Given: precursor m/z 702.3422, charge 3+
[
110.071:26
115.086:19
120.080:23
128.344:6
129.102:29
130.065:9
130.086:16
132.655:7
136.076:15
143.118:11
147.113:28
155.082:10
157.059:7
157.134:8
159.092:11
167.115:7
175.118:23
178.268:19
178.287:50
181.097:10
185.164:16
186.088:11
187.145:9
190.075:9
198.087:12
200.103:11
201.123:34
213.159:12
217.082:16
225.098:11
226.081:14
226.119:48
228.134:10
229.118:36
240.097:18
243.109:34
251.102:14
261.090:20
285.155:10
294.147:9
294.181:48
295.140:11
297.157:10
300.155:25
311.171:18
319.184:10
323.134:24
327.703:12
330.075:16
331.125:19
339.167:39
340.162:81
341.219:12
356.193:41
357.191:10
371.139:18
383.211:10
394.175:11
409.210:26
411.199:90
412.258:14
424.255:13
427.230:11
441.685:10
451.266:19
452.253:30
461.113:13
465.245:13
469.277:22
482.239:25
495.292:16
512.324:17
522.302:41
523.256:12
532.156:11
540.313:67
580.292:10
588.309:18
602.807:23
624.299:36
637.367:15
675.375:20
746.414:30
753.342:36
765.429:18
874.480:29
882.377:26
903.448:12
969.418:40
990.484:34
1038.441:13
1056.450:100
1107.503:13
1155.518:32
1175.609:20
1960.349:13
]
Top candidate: QNLLAPQNAVSSEETNDFK
Confidence: confident, 99%
Modified residues: none
Formula: C89H141N25O34
Intensity explained: 50%
From protein: Osteopontin (SPP1, P10451)
Position in protein: 52-70
Order not fixed by the main ion series: Q1-N2, N8-A9
Peak annotations: 1056.450 -> y9 | 411.199 -> internal APQN | 340.162 -> internal PQN | 540.313 -> b5 | 294.181 -> y2 | 522.302 -> b5-H2O | 356.193 -> b3 | 969.418 -> y8 | 339.167 -> b3-NH3 | 753.342 -> y6 | 624.299 -> y5 | 243.109 -> b2 | 1155.518 -> y10 | 452.253 -> b4-NH3 | 129.102 -> y1-H2O | 147.113 -> y1 | 409.210 -> y3 | 882.377 -> y7 | 120.080 -> imm F | 469.277 -> b4 | 331.125 -> internal TND | 451.266 -> b4-H2O | 765.429 -> b7 | 130.086 -> y1-NH3 | 637.367 -> b6 | 226.081 -> b2-NH3 | 412.258 -> internal NLLA | 1038.441 -> y9-H2O | 523.256 -> y4 | 341.219 -> internal NLL | 225.098 -> b2-H2O | 285.155 -> internal NAV | 297.157 -> internal APQ

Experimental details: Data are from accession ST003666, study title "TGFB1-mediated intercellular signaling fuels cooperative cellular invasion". The sample is from Homo sapiens. Conditions of this sample: material: conditioned medium; strain: leader subpopulation. Digestion enzyme: trypsin. The mass spectrometer used was Thermo Orbitrap Fusion Lumos Tribrid, with HCD as the fragmentation method.